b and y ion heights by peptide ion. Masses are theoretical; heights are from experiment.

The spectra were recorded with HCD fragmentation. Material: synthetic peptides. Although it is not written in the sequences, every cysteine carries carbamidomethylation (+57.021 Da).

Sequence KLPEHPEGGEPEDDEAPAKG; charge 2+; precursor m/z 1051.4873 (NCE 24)
204.134 34 (y2)
372.224 295 (y4)
443.261 88 (y5)
468.282 62 (b4)
572.304 106 (y6)
605.341 243 (b5)
687.331 127 (y7)
802.358 25 (y8)
817.850 33 (y16^2)
831.436 52 (b7)
865.879 64 (b16^2)
914.405 39 (b17^2)
930.898 999 (y18^2)
931.400 334 (y9)
949.924 127 (b18^2)
987.440 227 (y19^2)
1013.971 451 (b19^2)
1028.453 104 (y10)
1074.521 99 (b10)
1271.539 38 (y13)
1300.617 26 (b12)
1415.644 57 (b13)
1497.634 72 (y15)
1530.671 28 (b14)

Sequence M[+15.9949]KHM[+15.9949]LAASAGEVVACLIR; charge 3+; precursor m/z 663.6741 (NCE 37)
175.119 548 (y1)
288.203 150 (y2)
401.287 95 (y3)
408.199 79 (b7^2)
451.715 80 (b8^2)
515.744 70 (b10^2)
544.300 74 (y10^2)
561.318 277 (y4)
580.265 146 (b11^2)
629.800 53 (b12^2)
632.355 999 (y5)
731.423 968 (y6)
744.353 66 (b6)
830.492 493 (y7)
959.534 141 (y8)
1016.556 432 (y9)
1087.593 267 (y10)
1159.523 84 (b11)
1174.625 86 (y11)

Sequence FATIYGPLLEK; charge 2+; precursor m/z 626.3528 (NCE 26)
147.113 27 (y1)
219.113 262 (b2)
276.155 37 (y2)
320.160 264 (b3)
389.239 38 (y3)
410.234 32 (y7^2)
433.245 39 (b4)
466.776 21 (y8^2)
502.324 4 (y4)
517.300 26 (y9^2)
552.819 2 (y10^2)
596.308 23 (b5)
599.376 100 (y5)
653.329 4 (b6)
656.398 451 (y6)
819.461 999 (y7)
863.466 3 (b8)
932.545 198 (y8)
976.550 3 (b9)
1033.593 300 (y9)
1104.630 53 (y10)

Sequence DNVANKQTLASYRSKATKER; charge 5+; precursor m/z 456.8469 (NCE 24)
175.119 51 (y1)
230.077 999 (b2)
267.156 21 (y4^2)
302.674 65 (y5^2)
304.162 19 (y2)
321.664 42 (b6^2)
329.146 157 (b3)
400.183 24 (b4)
409.226 77 (y10^3)
432.257 32 (y3)
432.905 647 (y11^3)
436.217 25 (b8^2)
470.600 646 (y12^3)
504.283 701 (y13^3)
533.304 92 (y4)
546.969 178 (y14^3)
569.820 44 (y9^2)
589.667 176 (y15^3)
604.341 47 (y5)
613.336 263 (y10^2)
627.682 116 (y16^3)
642.321 76 (b6)
648.855 681 (y11^2)
651.361 138 (y17^3)
705.397 78 (y12^2)
755.920 43 (y13^2)

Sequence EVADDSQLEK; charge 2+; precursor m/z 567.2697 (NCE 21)
147.113 459 (y1)
229.118 502 (b2)
276.155 274 (y2)
300.155 106 (b3)
389.239 173 (y3)
417.696 67 (y7^2)
453.214 683 (y8^2)
502.748 57 (y9^2)
604.330 337 (y5)
719.357 419 (y6)
834.384 514 (y7)
905.421 999 (y8)
987.427 78 (b9)

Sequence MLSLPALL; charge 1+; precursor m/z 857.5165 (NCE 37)
245.132 999 (b2)
245.186 727 (y2)
332.164 886 (b3)
413.276 329 (y4)

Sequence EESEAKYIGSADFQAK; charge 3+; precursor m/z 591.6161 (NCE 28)
147.113 193 (y1)
218.150 112 (y2)
247.142 46 (y4^2)
259.092 190 (b2)
346.208 77 (y3)
383.690 59 (y7^2)
493.277 207 (y4)
608.304 518 (y5)
614.322 184 (y11^2)
649.841 246 (y12^2)
679.341 434 (y6)
714.362 130 (y13^2)
757.878 563 (y14^2)
766.373 349 (y7)
822.399 80 (y15^2)
823.394 999 (y8)
837.362 104 (b7)
936.479 101 (y9)
1099.542 79 (y10)

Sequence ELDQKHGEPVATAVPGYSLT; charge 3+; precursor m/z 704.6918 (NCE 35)
120.066 586 (y1)
233.150 528 (y2)
243.134 274 (b2)
320.182 53 (y3)
358.161 103 (b3)
469.222 153 (b8^2)
517.749 149 (b9^2)
567.283 296 (b10^2)
602.801 482 (b11^2)
614.314 81 (b5)
637.319 555 (y6)
653.325 429 (b12^2)
688.844 999 (b13^2)
738.378 253 (b14^2)
751.373 63 (b6)
808.395 162 (b7)
815.415 46 (b16^2)
908.472 78 (y9)
937.437 775 (b8)
1034.490 94 (b9)
1133.559 236 (b10)
1204.596 198 (b11)
1305.643 55 (b12)
1376.680 238 (b13)
1475.749 488 (b14)

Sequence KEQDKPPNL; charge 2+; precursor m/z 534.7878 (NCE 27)
343.198 112 (y3)
386.203 110 (b3)
440.250 914 (y4)
469.241 289 (b8^2)
501.230 382 (b4)
568.345 257 (y5)
629.325 285 (b5)
683.372 257 (y6)
811.431 608 (y7)
940.473 999 (y8)

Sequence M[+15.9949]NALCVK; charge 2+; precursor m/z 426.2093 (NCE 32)
147.113 568 (y1)
246.181 425 (y2)
262.086 304 (b2)
333.123 250 (b3)
406.212 999 (y3)
446.207 40 (b4)
519.296 557 (y4)
590.333 380 (y5)
704.376 143 (y6)

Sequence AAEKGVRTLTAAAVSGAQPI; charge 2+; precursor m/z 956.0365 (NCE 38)
132.102 101 (y1)
143.081 80 (b2)
229.155 999 (y2)
272.124 16 (b3)
457.241 31 (b5)
514.298 51 (b10^2)
549.817 152 (b11^2)
556.309 26 (b6)
585.336 300 (b12^2)
620.854 279 (b13^2)
670.388 26 (b14^2)
712.410 31 (b7)
713.904 20 (b15^2)
813.458 23 (b8)
1027.589 36 (b10)
1098.615 98 (y12)
1098.627 98 (b11)
1169.664 97 (b12)
1240.701 195 (b13)
1339.769 61 (b14)
1483.823 37 (b16)
1554.860 64 (b17)
1682.918 64 (b18)

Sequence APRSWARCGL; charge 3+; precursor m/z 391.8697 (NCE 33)
132.102 260 (y1)
169.097 16 (b2)
189.123 29 (y2)
299.658 24 (b5^2)
349.154 33 (y3)
412.230 39 (b4)
413.228 77 (b7^2)
493.243 40 (b8^2)
503.256 126 (y8^2)
505.255 170 (y4)
521.754 109 (b9^2)
551.782 999 (y9^2)
576.292 279 (y5)
598.310 50 (b5)
669.347 39 (b6)
762.372 30 (y6)
849.404 144 (y7)